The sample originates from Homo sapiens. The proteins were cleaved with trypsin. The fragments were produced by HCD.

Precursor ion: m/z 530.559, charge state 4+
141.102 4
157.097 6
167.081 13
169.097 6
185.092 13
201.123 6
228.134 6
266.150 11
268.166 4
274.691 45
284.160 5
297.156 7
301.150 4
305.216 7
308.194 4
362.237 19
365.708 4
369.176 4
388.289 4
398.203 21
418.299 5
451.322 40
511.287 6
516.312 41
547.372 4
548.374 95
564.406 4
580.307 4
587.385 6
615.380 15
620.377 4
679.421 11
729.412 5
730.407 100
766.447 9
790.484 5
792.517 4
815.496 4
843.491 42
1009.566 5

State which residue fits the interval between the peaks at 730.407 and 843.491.
The gap is 113.084, which matches leucine or isoleucine (L/I), residue mass 113.084.

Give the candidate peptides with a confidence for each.
1) [+304.2071]-GPGVDLPSVNLSMPK[+304.2071]: near certain, 99%

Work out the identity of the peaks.
* 157.10 = internal GV
* 167.08 = internal PS-H2O
* 185.09 = internal PS
* 201.12 = internal LS
* 228.13 = internal NL
* 266.15 = internal PSV-H2O
* 274.69 = y2²⁺
* 284.16 = internal PSV
* 301.15 = internal SVN
* 305.22 = tag ion
* 362.24 = b1
* 369.18 = internal PGVD
* 398.20 = internal PSVN
* 451.32 = y1
* 511.29 = internal PSVNL
* 516.31 = b3
* 548.37 = y2
* 587.39 = a4
* 615.38 = b4
* 679.42 = y3
* 730.41 = b5
* 766.45 = y4
* 815.50 = a6
* 843.49 = b6
* 1009.57 = b8-H2O

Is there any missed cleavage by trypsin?
No, none.